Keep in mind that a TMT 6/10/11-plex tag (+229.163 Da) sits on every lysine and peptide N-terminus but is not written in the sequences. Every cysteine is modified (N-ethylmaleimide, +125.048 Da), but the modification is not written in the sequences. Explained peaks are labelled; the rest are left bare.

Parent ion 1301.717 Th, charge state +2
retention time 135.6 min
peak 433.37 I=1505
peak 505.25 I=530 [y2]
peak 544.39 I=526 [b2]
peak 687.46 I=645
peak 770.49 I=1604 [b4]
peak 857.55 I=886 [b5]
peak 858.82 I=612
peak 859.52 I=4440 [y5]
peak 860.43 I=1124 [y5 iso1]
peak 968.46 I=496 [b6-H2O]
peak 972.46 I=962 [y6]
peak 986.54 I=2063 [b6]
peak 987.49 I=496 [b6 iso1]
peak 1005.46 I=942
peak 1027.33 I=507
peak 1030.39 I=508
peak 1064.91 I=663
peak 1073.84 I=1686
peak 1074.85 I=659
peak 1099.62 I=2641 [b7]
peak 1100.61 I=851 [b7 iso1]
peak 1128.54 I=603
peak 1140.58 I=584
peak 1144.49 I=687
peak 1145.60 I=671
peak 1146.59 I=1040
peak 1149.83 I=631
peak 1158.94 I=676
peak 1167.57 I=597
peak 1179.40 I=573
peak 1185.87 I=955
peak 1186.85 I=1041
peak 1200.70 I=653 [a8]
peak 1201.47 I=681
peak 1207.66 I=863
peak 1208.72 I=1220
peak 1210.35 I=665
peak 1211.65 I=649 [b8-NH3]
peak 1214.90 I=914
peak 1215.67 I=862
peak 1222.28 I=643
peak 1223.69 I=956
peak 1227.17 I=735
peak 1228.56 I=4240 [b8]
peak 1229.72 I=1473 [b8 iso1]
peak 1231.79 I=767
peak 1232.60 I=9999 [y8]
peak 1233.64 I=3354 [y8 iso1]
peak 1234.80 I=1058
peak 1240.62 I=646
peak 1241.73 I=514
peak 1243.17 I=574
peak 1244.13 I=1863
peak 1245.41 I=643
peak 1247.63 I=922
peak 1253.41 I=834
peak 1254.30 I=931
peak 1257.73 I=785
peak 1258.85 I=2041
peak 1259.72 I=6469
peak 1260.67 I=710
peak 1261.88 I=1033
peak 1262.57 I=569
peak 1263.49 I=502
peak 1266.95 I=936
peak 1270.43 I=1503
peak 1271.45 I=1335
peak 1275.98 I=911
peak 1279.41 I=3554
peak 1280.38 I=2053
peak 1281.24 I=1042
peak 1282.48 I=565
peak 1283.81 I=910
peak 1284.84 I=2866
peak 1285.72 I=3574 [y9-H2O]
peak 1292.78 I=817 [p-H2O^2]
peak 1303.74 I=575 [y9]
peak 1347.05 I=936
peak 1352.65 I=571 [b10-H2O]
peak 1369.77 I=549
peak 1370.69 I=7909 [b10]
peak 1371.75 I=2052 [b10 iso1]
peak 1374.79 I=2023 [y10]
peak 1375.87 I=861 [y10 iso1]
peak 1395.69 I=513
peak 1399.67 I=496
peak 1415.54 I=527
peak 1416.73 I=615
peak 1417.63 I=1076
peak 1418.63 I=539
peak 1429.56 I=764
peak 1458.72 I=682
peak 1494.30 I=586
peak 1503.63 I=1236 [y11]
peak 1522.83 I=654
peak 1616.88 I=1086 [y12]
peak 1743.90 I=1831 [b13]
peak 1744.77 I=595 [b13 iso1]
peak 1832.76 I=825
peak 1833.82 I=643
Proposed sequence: WQLLSELEAAPYLPQEEK
ID confidence: secure, 99%
Mods: only the fixed ones | Calculated monoisotopic mass: 2601.4096 Da | Matched intensity: 46% | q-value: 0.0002 | Residues whose order the peaks leave open: W1-Q2, P11-Y12, P14-E16, E17-K18

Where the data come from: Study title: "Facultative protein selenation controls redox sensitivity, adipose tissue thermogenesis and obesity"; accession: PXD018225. The biological source of the sample is Mus musculus. The protease used was trypsin. These are CID spectra acquired on LTQ Orbitrap Velos. Expect fragment mass errors of up to 0.5 m/z.